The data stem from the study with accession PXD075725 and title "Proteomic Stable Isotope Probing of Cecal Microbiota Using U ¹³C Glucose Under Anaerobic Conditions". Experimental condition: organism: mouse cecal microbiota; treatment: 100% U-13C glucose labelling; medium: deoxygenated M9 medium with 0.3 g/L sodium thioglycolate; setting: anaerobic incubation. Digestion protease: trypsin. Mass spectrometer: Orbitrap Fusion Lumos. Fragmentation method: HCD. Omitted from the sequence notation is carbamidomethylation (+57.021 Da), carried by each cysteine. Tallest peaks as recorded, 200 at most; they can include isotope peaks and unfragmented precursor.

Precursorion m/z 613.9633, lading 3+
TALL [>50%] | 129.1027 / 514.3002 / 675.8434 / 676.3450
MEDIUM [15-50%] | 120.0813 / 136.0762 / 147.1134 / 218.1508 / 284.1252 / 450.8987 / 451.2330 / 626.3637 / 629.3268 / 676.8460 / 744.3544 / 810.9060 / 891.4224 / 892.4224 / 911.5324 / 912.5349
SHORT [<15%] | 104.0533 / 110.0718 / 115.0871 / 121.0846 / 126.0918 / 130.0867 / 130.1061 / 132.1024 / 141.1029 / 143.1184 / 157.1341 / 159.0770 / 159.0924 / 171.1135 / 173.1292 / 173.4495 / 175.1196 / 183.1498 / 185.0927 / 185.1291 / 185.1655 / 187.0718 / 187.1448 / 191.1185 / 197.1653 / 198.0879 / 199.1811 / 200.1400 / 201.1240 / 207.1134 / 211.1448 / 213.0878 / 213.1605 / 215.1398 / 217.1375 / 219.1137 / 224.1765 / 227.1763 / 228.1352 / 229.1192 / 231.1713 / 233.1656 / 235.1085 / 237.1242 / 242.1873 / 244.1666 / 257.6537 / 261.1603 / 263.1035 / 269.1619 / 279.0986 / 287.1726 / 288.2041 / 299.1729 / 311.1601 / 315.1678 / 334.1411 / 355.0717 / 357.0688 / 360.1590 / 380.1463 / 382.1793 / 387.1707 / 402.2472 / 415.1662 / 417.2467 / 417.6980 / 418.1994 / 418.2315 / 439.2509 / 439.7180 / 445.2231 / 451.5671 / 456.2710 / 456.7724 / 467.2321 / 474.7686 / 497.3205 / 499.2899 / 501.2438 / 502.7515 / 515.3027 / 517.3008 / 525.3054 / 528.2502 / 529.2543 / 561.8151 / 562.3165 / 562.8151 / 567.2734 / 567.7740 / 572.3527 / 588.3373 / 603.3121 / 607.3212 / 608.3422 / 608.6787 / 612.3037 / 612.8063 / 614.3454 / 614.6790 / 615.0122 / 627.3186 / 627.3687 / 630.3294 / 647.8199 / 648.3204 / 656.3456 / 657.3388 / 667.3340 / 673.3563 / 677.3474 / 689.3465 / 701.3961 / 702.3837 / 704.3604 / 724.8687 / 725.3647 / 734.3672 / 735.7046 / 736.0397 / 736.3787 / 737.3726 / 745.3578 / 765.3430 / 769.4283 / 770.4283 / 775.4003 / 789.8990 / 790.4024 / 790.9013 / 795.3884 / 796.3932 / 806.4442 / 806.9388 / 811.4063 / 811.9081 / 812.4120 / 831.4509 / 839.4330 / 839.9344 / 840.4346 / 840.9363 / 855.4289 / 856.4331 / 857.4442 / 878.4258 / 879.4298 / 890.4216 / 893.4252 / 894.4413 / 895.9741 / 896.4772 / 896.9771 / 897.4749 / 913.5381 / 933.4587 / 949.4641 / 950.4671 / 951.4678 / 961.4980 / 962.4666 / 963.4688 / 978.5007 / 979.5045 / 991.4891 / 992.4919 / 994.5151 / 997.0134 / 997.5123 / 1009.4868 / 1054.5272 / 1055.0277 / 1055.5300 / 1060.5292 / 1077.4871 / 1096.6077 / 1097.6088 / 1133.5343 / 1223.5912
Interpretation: VKDGVTYDAFDDPELR [0.90]
Modifications: none; Molecular formula: C81H122N20O29; Calculated monoisotopic mass: 1838.8687 Da; Mass error: -0.3 ppm; Intensity explained: 20%; Cleavages seen: 10 of 15; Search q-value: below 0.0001; Measured neutral mass: 1838.868 Da; Order taken from the database: V1-V5, T6-Y7
Labelled peaks: 120.0813: imm F, 121.0846: imm F isotope, 136.0762: imm Y, 175.1196: y1, 211.1448: b2-NH3, 257.6537: y4 2+, 288.2041: y2, 315.1678: y5 2+, 334.1411: int DAF, 380.1463: int TYD, 417.2467: y3, 439.7180: b8 2+, 499.2899: b5, 514.3002: y4, 515.3027: y4 isotope, 612.3037: y5-NH3, 629.3268: y5, 630.3294: y5 isotope, 744.3544: y6, 745.3578: y6 isotope, 878.4258: b8, 879.4298: b8 isotope, 891.4224: y7, 949.4641: b9, 950.4671: b9 isotope, 951.4678: b9 2nd isotope, 962.4666: y8, 963.4688: y8 isotope, 1077.4871: y9